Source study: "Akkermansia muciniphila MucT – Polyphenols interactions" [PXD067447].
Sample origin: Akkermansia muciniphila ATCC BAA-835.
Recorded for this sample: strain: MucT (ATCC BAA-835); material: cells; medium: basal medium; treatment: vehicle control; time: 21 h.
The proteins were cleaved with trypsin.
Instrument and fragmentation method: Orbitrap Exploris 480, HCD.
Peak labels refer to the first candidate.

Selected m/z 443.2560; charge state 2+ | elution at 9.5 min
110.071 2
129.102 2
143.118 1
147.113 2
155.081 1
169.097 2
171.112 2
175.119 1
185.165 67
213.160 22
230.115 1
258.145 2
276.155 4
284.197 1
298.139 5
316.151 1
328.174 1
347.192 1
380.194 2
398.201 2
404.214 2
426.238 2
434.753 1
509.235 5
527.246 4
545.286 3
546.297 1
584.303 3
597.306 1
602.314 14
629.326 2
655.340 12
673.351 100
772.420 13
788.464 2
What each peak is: 147.113 -> y1+ | 276.155 -> y2+ | 347.192 -> y3+ | 602.314 -> y6+ | 673.351 -> y7+ | 772.420 -> y8+ | 213.160 -> b2+ | 284.197 -> b3+ | 129.102 -> y1-H2O+ | 258.145 -> y2-H2O+ | 426.238 -> y4-H2O+ | 584.303 -> y6-H2O+ | 655.340 -> y7-H2O+ | 328.174 -> y7-H2O++ | 185.165 -> a2+ | 143.118 -> int(VA-CO) | 169.097 -> int(PA) | 171.112 -> int(VA) | 230.115 -> int(AGT) | 298.139 -> int(PAE)
Leading candidate: LVAGTPAEK, very high, 99%
Modified residues: none
Calculated mass: 884.4967 Da
Share of listed intensity explained: 89%
Residues whose order the peaks leave open: G4-P6